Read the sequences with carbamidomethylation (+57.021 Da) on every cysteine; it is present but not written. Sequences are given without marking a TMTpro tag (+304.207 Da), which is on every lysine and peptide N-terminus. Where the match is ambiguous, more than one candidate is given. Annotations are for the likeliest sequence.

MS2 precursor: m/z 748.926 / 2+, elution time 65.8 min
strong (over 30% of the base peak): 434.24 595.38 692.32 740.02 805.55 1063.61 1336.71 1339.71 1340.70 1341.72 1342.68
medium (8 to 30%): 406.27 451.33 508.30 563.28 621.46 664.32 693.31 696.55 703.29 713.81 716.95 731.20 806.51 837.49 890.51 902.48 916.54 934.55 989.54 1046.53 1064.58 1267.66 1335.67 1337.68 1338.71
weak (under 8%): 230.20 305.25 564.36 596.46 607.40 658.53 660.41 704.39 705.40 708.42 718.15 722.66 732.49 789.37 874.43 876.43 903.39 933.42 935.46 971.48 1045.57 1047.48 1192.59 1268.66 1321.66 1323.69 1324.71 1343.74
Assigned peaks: y1 at 451.33; y2 at 508.30; y3 at 595.38; y4 at 708.42; y5 at 805.55; y6 at 934.55; y7 at 1063.61; b1 at 434.24; b2 at 563.28; b3 at 692.32; b4 at 789.37; b5 at 902.48; b6 at 989.54; b7 at 1046.53; y6-18 at 916.54; y7-18 at 1045.57; b6-18 at 971.48; a1 at 406.27; a3 at 664.32; a5 at 874.43; precursor-18^2 at 740.02; b2+i at 564.36; y3+i at 596.46; b3+i at 693.31; y5+i at 806.51; b5+i at 903.39; y6+i at 935.46; b7+i at 1047.48; y7+i at 1064.58
Match: EEEPISGK - 99%
PTMs: only the fixed ones | Monoisotopic mass: 1495.8379 Da | Share of listed intensity explained: 55% | Bonds covered: 7 of 7 | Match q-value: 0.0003 | Protein: Ubiquitin-conjugating enzyme E2 Q2 (UBE2Q2, Q8WVN8) | Position in protein: 161-168 | Precursor neutral mass: 1495.837 Da | Order not fixed by the main ion series: none

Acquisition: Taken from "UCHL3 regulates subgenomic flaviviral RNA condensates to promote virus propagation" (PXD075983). Taxonomy: Homo sapiens. The sample: strain: HEK293; material: streptavidin pulldown of cell lysate; extract: biotinylated proteins (BASU proximity labelling, streptavidin enrichment); mixed conditions: ZIKV sfRNA-BoxB or control RNA motif, Zika virus or mock infection. Protease: trypsin. MS instrument: Q Exactive HF | fragmentation: CID. MS2 resolution: low (0.5 m/z tolerance).